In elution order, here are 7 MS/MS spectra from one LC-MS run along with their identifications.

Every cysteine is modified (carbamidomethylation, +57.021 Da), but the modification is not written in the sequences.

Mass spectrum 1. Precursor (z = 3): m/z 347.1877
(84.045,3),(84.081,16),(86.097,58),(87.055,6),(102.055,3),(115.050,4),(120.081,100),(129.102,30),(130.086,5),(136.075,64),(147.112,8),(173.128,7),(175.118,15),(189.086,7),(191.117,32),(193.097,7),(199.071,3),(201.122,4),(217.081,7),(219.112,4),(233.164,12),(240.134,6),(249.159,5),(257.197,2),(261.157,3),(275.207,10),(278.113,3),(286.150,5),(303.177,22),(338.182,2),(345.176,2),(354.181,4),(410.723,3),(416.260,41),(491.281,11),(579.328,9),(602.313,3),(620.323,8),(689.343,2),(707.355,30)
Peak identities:
| m/z | ion |
|---|---|
| 147.112 | y1 +K |
| 275.207 | y2 +K |
| 491.281 | y4 +SE |
| 620.323 | y5 +E |
| 707.355 | y6 +S |
| 354.181 | y6^2 |
| 410.723 | y7^2 +L |
| 219.112 | b2 +AF |
| 129.102 | y1-H2O |
| 130.086 | y1-NH3 |
| 257.197 | y2-H2O |
| 602.313 | y5-H2O |
| 689.343 | y6-H2O |
| 345.176 | y6-H2O^2 |
| 191.117 | a2 |
| 173.128 | internal LS-CO |
| 189.086 | internal SE-CO |
| 199.071 | internal SE-H2O |
| 201.122 | internal LS |
| 217.081 | internal SE |
| 233.164 | internal FL-CO |
| 261.157 | internal FL |
| 84.045 | imm(E-H2O) |
| 84.081 | imm(K-NH3) |
| 86.097 | imm(L/I) |
| 102.055 | imm(E) |
| 120.081 | imm(F) |
Proposed peptide: AFLSESEKK with an M+1 precursor, 0.99
Mods: none
Chemical formula: C46H75N11O16

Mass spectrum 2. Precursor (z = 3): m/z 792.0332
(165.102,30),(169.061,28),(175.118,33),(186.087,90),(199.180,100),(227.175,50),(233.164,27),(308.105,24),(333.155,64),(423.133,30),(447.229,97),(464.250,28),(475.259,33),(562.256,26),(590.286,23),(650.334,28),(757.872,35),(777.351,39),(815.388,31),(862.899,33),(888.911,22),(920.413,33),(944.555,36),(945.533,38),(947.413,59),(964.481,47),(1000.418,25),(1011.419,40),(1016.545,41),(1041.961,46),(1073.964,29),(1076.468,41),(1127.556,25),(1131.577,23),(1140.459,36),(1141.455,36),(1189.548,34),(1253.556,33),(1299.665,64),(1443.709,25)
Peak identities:
| m/z | ion |
|---|---|
| 175.118 | y1 +R |
| 447.229 | y4 +GSQ |
| 562.256 | y5 +D |
| 1011.419 | y9 |
| 1140.459 | y10 +E |
| 1253.556 | y11 +I |
| 862.899 | y16^2 |
| 920.413 | y17^2 +D |
| 1000.418 | y18^2 +C |
| 1073.964 | y19^2 +F |
| 227.175 | b2 +LI |
| 777.351 | b7 |
| 947.413 | y9-CH4SO |
| 1189.548 | y11-CH4SO |
| 1041.961 | y19-CH4SO^2 |
| 199.180 | a2 |
| 423.133 | internal FCD |
| 1141.455 | y10 iso1 |
Proposed peptide: LIFCDAGTNKIESM(ox)NTDGSQR with an M+1 precursor, 0.99
Mods: oxidation on M14
Chemical formula: C96H157N29O37S2

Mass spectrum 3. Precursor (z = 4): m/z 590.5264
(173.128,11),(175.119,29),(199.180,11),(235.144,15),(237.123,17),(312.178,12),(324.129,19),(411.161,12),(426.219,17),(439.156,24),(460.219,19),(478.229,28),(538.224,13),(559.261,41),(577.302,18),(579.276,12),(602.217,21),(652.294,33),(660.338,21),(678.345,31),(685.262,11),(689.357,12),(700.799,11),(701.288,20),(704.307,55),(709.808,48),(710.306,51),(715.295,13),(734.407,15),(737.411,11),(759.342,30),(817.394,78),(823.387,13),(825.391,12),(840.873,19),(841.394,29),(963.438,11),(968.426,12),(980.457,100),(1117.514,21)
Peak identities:
| m/z | ion |
|---|---|
| 175.119 | y1 +R |
| 312.178 | y2 +H |
| 426.219 | y3 +N |
| 704.307 | y5 +DY |
| 817.394 | y6 +I |
| 980.457 | y7 +Y |
| 1117.514 | y8 +H |
| 559.261 | y8^2 |
| 652.294 | y10^2 +GE |
| 709.808 | y11^2 +N(deam) |
| 759.342 | y12^2 +V |
| 840.873 | y13^2 +Y |
| 478.229 | b4 |
| 577.302 | b5 +V |
| 678.345 | b6 +T |
| 460.219 | b12^3 |
| 963.438 | y7-NH3 |
| 700.799 | y11-H2O^2 |
| 701.288 | y11-NH3^2 |
| 660.338 | b6-H2O |
| 324.129 | internal GEH |
| 439.156 | internal N(deam)GEH |
| 710.306 | y11^2 iso1 |
Proposed peptide: SDKFVTYVN(deam)GEHYIDYNHR with an M+1 precursor, 0.90
Mods: deamidation on N9
Chemical formula: C106H148N28O34

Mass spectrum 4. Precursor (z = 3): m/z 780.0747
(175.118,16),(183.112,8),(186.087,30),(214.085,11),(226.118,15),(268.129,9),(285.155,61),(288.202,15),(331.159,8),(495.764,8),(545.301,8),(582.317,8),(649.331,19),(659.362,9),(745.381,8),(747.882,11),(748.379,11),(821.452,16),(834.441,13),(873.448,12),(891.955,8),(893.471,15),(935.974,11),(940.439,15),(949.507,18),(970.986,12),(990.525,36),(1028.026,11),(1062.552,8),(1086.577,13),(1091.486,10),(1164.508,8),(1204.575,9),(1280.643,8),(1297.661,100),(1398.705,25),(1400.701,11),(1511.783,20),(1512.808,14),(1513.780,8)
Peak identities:
| m/z | ion |
|---|---|
| 175.118 | y1 +R |
| 288.202 | y2 +L |
| 545.301 | y4 +QE |
| 821.452 | y6 +YI |
| 949.507 | y7 +Q |
| 1086.577 | y8 +H |
| 1297.661 | y10 +PN |
| 649.331 | y10^2 |
| 1398.705 | y11 +T |
| 1511.783 | y12 +L |
| 834.441 | y14^2 +GV |
| 891.955 | y15^2 +N(deam) |
| 970.986 | y17^2 +AS |
| 186.087 | b2 +NA |
| 285.155 | b3 +V |
| 1280.643 | y10-NH3 |
| 747.882 | y12-NH3^2 |
| 268.129 | b3-NH3 |
| 748.379 | y12-NH3^2 iso1 |
Proposed peptide: NAVIASN(deam)GVLTPNHQYIQELR, 0.98
Mods: deamidation on N7
Chemical formula: C102H164N30O33

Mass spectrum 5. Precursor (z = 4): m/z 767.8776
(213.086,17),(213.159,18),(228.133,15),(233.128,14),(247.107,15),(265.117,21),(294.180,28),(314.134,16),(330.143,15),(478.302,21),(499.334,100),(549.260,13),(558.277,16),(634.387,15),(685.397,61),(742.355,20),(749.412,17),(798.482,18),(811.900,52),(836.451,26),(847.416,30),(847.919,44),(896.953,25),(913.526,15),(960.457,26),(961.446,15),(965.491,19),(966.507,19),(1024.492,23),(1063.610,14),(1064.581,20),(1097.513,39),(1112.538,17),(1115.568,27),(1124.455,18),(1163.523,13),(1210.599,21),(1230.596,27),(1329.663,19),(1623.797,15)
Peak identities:
| m/z | ion |
|---|---|
| 499.334 | y4 |
| 960.457 | y8 |
| 1097.513 | y9 +H |
| 549.260 | y9^2 |
| 1210.599 | y10 +I |
| 811.900 | y14^2 |
| 847.416 | y15^2 +A |
| 896.953 | y16^2 +V |
| 213.159 | b2 +VI |
| 558.277 | b5 +ETD |
| 742.355 | b7 +PS |
| 1024.492 | y18-H2O^2 |
| 314.134 | internal TDP |
| 847.919 | y15^2 iso1 |
Proposed peptide: VIETDPSPYCIVAPDTVIHCEGDPVKR with an M+1 precursor, 0.90
Mods: only the fixed ones
Chemical formula: C133H211N35O44S2

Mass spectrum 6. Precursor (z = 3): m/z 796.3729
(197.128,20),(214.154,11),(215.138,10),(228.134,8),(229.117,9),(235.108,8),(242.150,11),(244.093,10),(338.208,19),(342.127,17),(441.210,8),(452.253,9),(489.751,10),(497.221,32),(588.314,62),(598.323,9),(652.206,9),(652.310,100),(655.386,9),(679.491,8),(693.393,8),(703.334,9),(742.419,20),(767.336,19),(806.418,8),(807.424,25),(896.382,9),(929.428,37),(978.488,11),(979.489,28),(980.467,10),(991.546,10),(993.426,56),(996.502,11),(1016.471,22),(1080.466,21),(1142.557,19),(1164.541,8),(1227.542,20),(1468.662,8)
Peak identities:
| m/z | ion |
|---|---|
| 441.210 | y3 +M(ox)FK |
| 652.310 | y5 +PN |
| 767.336 | y6 +D |
| 896.382 | y7 +E |
| 993.426 | y8 +P |
| 497.221 | y8^2 |
| 1080.466 | y9 +S |
| 1227.542 | y10 +F |
| 242.150 | b2 +QL |
| 598.323 | b5 +LDQ |
| 996.502 | b9 |
| 588.314 | y5-CH4SO |
| 1016.471 | y9-CH4SO |
| 338.208 | b3-NH3 |
| 452.253 | b4-H2O |
| 693.393 | b6-H2O |
| 807.424 | b7-H2O |
| 978.488 | b9-H2O |
| 979.489 | b9-NH3 |
| 1142.557 | b10-NH3 |
| 214.154 | a2 |
| 228.134 | internal IN |
| 229.117 | internal LD |
| 235.108 | internal FS |
| 244.093 | internal DQ |
| 342.127 | internal PED |
Proposed peptide: QLLDQINNGYFSPEDPNM(ox)FK with an M+1 precursor, 0.90 / QLLDQINN(deam)GYFSPEDPNM(ox)FK, 0.05
Either deamidation, or the instrument picked a heavier isotope.
Mods: oxidation on M18
Chemical formula: C106H156N26O35S

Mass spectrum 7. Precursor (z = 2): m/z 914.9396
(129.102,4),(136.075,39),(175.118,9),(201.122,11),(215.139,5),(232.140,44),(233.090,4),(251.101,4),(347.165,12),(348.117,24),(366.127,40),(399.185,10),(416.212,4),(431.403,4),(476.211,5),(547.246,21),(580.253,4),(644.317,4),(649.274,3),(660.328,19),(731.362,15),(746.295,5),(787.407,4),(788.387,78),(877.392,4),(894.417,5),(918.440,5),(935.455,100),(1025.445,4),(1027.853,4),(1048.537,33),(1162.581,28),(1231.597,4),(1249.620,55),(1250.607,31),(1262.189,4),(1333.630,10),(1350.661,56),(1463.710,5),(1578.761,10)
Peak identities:
| m/z | ion |
|---|---|
| 175.118 | y1 +R |
| 232.140 | y2 +G |
| 347.165 | y3 +N(deam) |
| 476.211 | y4 +E |
| 547.246 | y5 +A |
| 660.328 | y6 +L |
| 731.362 | y7 +A |
| 788.387 | y8 +G |
| 935.455 | y9 +F |
| 1048.537 | y10 +L |
| 1162.581 | y11 +N |
| 1249.620 | y12 +S |
| 1350.661 | y13 +T |
| 1578.761 | y15 +DL |
| 251.101 | b2 +YS |
| 366.127 | b3 +D |
| 580.253 | b5 +LT |
| 894.417 | b8 +SNL |
| 1231.597 | y12-H2O |
| 1333.630 | y13-NH3 |
| 233.090 | b2-H2O |
| 348.117 | b3-H2O |
| 649.274 | b6-H2O |
| 877.392 | b8-NH3 |
| 215.139 | internal LT |
| 416.212 | internal LTSN |
| 136.075 | imm(Y) |
Proposed peptide: YSDLTSNLFGALAEN(deam)GR, 0.99
Mods: deamidation on N15
Chemical formula: C79H121N21O29

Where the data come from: The sample originates from Mytilus edulis. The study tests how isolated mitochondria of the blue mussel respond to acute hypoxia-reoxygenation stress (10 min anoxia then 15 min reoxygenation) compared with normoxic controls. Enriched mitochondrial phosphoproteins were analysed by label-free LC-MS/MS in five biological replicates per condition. Sample details: material: digestive gland mitochondria; extract: phosphoprotein enrichment; treatment: normoxic control. Digest: trypsin. Instrument: Q Exactive.